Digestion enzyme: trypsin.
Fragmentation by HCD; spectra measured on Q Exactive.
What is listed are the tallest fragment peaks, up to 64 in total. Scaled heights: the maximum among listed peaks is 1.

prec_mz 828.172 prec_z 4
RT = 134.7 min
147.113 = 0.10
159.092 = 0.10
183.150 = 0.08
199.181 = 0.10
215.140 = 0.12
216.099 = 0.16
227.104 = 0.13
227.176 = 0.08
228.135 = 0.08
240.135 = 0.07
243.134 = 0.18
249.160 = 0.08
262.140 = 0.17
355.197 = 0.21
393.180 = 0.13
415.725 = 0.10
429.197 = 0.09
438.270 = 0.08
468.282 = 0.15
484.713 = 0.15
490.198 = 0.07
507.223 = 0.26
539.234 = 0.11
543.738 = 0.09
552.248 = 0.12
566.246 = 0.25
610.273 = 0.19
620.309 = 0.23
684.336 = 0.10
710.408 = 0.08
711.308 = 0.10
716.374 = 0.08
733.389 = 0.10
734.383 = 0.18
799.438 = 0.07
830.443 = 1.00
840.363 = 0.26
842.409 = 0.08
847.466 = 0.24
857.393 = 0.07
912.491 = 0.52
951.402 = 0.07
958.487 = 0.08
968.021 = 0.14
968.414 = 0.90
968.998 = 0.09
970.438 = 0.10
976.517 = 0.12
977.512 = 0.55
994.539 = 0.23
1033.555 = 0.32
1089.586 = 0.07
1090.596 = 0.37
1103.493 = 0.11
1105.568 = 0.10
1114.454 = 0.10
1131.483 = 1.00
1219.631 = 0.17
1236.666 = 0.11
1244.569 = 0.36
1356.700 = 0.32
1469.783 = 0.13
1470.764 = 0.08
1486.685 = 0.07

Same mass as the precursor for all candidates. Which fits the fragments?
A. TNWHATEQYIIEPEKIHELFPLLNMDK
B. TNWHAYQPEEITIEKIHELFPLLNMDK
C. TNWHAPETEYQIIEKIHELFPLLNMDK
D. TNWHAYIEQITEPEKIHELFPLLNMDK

A; TNWHATEQYIIEPEKIHELFPLLNMDK. The b and y ions that match come to 26 for A, 17 for B, 17 for C and 19 for D.

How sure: almost certain, 99%
Assigned peaks: y7 at 830.44 | b9 at 1131.48 | b8 at 968.41 | y8 at 977.51 | y15++ at 912.49 | y9 at 1090.60 | b10 at 1244.57 | y17++ at 1033.56 | y11 at 1356.70 | y4 at 507.22 | b7 at 840.36 | b9++ at 566.25 | y5 at 620.31 | internal PEK at 355.20 | b5 at 610.27 | internal IE at 243.13 | internal PEKIHE at 734.38 | y2 at 262.14 | y10 at 1219.63 | b2 at 216.10 | internal PEKI at 468.28 | b8++ at 484.71 | y12 at 1469.78 | y3 at 393.18 | internal EP at 227.10 | internal IE-CO at 215.14 | b4 at 539.23 | a9 at 1103.49 | y7++ at 415.73 | internal II-CO at 199.18 | internal PLLNMD at 684.34 | immonium W at 159.09 | y1 at 147.11 | b9-NH3 at 1114.45 | y6 at 733.39 | internal II at 227.18 | internal LN at 228.14 | internal PLLN at 438.27 | y4-NH3 at 490.20 | b12 at 1486.69 | b8-NH3 at 951.40 | y13++ at 799.44